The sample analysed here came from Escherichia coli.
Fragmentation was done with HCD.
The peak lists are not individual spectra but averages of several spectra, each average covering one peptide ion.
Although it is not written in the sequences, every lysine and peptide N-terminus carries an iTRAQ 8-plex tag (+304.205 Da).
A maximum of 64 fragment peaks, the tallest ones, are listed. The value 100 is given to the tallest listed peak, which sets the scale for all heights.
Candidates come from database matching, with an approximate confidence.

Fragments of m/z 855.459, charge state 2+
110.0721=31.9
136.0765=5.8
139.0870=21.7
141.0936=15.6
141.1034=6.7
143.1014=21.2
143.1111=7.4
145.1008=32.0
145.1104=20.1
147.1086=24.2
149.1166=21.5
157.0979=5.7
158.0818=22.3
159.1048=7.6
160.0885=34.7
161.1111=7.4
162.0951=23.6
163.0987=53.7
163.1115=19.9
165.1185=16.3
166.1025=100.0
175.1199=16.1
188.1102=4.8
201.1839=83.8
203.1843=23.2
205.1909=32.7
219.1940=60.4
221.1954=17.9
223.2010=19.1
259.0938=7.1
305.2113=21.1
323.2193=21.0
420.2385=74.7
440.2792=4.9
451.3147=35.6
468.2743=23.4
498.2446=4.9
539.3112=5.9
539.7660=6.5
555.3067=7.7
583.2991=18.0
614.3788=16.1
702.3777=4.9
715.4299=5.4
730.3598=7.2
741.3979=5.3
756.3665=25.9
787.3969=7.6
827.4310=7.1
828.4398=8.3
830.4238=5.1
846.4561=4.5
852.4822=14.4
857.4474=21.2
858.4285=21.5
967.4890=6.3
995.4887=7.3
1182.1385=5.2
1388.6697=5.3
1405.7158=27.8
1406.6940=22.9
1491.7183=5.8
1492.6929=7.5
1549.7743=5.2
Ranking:
  DYFGAHTYK (high, 99%)
Explained intensity: 25%
Source protein: 6-phosphogluconate dehydrogenase, decarboxylating (gnd, P00350)
Fragment ions: 451.3147 = y1; 614.3788 = y2; 715.4299 = y3; 852.4822 = y4; 420.2385 = b1; 583.2991 = b2; 730.3598 = b3; 787.3969 = b4; 858.4285 = b5; 995.4887 = b6; 498.2446 = b6++; 539.7660 = b7-H2O++; 555.3067 = a2; 702.3777 = a3; 830.4238 = a5; 967.4890 = a6; 846.4561 = parent-H2O++; 110.0721 = imm H; 136.0765 = imm Y; 305.2113 = whole tag